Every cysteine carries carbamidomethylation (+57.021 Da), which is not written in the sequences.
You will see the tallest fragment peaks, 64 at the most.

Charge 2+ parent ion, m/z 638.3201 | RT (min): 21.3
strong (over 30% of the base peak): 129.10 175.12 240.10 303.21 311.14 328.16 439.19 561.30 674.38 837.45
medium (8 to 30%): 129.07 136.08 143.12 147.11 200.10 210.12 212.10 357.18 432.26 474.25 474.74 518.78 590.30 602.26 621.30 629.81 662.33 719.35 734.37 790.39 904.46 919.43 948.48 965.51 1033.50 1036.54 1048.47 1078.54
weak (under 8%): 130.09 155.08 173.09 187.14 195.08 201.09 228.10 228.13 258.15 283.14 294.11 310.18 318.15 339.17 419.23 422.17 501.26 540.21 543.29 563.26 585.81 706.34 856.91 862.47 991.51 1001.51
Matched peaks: 136.08 -> Y immonium, 175.12 -> y1, 200.10 -> internal-QA, 212.10 -> a2, 240.10 -> b2, 258.15 -> internal-EK, 283.14 -> a3, 294.11 -> b3-17, 303.21 -> y2, 311.14 -> b3, 328.16 -> internal-QAQ, 419.23 -> y6^2, 422.17 -> b4-17, 432.26 -> y3, 439.19 -> b4, 474.25 -> y7-18^2, 474.74 -> y7-17^2, 518.78 -> y8^2, 543.29 -> y4-18, 561.30 -> y4, 602.26 -> b5, 629.81 -> precursor-17^2, 674.38 -> y5, 837.45 -> y6, 948.48 -> y7-17, 965.51 -> y7, 1036.54 -> y8
Leading candidate: [-17.0265]-QQAQYLEEKR
Confidence in the match: 99%
PTMs: cyclisation to pyroglutamate on the N-terminus
Molecular formula: C55H86N16O19
Bond coverage: 8 of 9
Taxon: Homo sapiens
Neutral mass: 1274.626 Da
Order taken from the database: Q1-Q2

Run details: Derived from Homo sapiens. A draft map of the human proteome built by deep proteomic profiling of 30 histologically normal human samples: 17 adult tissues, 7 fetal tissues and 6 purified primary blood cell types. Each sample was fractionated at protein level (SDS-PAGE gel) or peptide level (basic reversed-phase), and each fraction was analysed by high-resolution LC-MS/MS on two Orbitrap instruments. Experimental condition: clinical group: histologically normal; time: adult; material: natural killer cells; extract: basic reversed-phase peptide fractionation; method: basic reversed-phase fractionation, LTQ Orbitrap Elite; fraction: 03. Enzyme: trypsin. Dissociation method: HCD.